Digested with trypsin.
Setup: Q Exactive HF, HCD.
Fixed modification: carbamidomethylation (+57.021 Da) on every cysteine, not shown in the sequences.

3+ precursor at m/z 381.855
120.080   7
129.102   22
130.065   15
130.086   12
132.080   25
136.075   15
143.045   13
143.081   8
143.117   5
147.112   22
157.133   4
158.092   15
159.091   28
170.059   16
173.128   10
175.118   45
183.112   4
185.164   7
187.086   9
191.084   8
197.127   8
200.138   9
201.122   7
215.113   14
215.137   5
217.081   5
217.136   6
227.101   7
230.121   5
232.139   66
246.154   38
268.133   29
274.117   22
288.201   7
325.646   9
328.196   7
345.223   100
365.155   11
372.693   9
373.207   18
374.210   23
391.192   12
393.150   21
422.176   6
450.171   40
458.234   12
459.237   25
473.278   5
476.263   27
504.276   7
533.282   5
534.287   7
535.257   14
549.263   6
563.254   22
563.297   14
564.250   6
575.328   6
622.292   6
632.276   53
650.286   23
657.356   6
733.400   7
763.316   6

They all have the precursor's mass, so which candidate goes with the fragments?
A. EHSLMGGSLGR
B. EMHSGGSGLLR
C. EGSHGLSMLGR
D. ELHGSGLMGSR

C fits best. Tally of matched b and y ions: 3 for A, 2 for B, 6 for C and 2 for D.

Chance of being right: 0.99
Peak annotations:
- y1, 175.12
- y2, 232.14
- y3, 345.22
- y4, 476.26
- y5, 563.30
- y7, 733.40
- y1-NH3, 158.09
- y2-NH3, 215.11
- y3-NH3, 328.20
- y4-NH3, 459.24
- y4-NH3++, 230.12
- b4-H2O, 393.15
- b5-H2O, 450.17
- b6-H2O, 563.25
- b7-H2O, 650.29
- b7-H2O++, 325.65
- int LS-CO, 173.13
- int LS-H2O, 183.11
- int LS, 201.12